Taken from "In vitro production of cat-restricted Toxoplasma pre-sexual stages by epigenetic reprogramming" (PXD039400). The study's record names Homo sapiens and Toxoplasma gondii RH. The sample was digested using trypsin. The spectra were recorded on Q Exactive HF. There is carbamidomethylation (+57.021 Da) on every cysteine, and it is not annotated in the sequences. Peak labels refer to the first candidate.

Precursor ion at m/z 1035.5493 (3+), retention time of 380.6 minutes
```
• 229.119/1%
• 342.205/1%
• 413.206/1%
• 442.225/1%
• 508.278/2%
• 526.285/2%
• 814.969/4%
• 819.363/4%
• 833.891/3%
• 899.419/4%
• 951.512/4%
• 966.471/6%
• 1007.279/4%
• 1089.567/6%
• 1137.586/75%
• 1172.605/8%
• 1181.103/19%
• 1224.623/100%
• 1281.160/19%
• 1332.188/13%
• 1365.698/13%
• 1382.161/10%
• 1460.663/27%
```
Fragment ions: y(19)++ at 1137.586; y(20)++ at 1181.103; y(21)++ at 1224.623; y(22)++ at 1281.160; b(2) at 229.119; b(3) at 342.205; y(20)-NH3++ at 1172.605; b(5)-H2O at 526.285
Rank 1: LDLTTISSPFESFEQLLAGIRPHTFER [low]
Measured neutral mass: 3103.626 Da